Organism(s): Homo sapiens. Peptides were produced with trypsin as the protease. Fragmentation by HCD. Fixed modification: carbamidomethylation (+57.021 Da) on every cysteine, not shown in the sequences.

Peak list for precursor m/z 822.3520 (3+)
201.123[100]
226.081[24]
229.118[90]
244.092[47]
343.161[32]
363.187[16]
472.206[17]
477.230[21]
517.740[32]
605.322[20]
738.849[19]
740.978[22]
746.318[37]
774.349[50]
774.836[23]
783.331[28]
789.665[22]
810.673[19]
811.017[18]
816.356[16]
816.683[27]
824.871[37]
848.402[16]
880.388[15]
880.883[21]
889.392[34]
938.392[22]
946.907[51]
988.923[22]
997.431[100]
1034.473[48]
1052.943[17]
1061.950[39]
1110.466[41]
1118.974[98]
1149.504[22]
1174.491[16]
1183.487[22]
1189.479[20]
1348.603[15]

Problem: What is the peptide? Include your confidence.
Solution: VENETDEGDKAQDGENEKNSEK
Probability: 0.90

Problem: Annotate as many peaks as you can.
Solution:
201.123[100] a2
226.081[24] int(EN-H2O)
229.118[90] b2
244.092[47] int(EN)
343.161[32] b3
363.187[16] y3
472.206[17] b4
477.230[21] y4
517.740[32] y9++
605.322[20] y5
738.849[19] y13++
740.978[22] ?
746.318[37] y20+++
774.349[50] ?
774.836[23] ?
783.331[28] ?
789.665[22] ?
810.673[19] ?
811.017[18] ?
816.356[16] precursor-H2O+++
816.683[27] precursor-NH3+++
824.871[37] y15++
848.402[16] y7
880.388[15] y16-H2O++
880.883[21] y16-NH3++
889.392[34] y16++
938.392[22] y17-NH3++
946.907[51] y17++
988.923[22] y18-NH3++
997.431[100] y18++
1034.473[48] y9
1052.943[17] y19-H2O++
1061.950[39] y19++
1110.466[41] y20-NH3++
1118.974[98] y20++
1149.504[22] y10
1174.491[16] y21-H2O++
1183.487[22] y21++
1189.479[20] ?
1348.603[15] y12